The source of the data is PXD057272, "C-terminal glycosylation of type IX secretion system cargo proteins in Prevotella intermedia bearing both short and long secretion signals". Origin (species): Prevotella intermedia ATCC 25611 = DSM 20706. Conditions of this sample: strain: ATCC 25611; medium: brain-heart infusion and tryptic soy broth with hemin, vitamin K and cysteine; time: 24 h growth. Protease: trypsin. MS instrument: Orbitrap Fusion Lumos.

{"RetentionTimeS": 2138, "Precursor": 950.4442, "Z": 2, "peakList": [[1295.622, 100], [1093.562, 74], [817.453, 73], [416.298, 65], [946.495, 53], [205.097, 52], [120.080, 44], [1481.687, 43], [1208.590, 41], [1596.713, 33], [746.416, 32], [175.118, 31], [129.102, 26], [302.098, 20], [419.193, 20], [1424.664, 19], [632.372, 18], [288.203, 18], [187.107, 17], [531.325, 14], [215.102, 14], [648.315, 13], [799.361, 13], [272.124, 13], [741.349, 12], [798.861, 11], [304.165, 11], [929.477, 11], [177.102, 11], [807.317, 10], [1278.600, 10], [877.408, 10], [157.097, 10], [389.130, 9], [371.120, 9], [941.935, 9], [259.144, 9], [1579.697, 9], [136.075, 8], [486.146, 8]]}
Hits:
1. FGVDGESDFEANTDKLR 90%
Modified residues: none; Precursor error: +4.8 ppm; Share of listed intensity explained: 94%; Cleavages seen: 15 of 16; Source protein: DNA gyrase subunit B (gyrB, A0A1P8JI35); Order not shown by the fragments: F1-G2
Fragment ions:
* 120.080 = imm. F
* 129.102 = internal GV-28
* 157.097 = internal GV
* 175.118 = y1
* 177.102 = a2
* 187.107 = internal VD-28
* 205.097 = b2
* 215.102 = internal VD
* 272.124 = internal GVD
* 288.203 = y2
* 302.098 = internal DGE
* 304.165 = b3
* 389.130 = internal DGES
* 416.298 = y3
* 419.193 = b4
* 531.325 = y4
* 632.372 = y5
* 648.315 = y11^2
* 741.349 = y13^2
* 746.416 = y6
* 798.861 = y14^2
* 799.361 = y14^2+i
* 807.317 = b8
* 817.453 = y7
* 941.935 = parent-17^2
* 946.495 = y8
* 1093.562 = y9
* 1208.590 = y10
* 1278.600 = y11-17
* 1295.622 = y11
* 1424.664 = y12
* 1481.687 = y13
* 1579.697 = y14-17
* 1596.713 = y14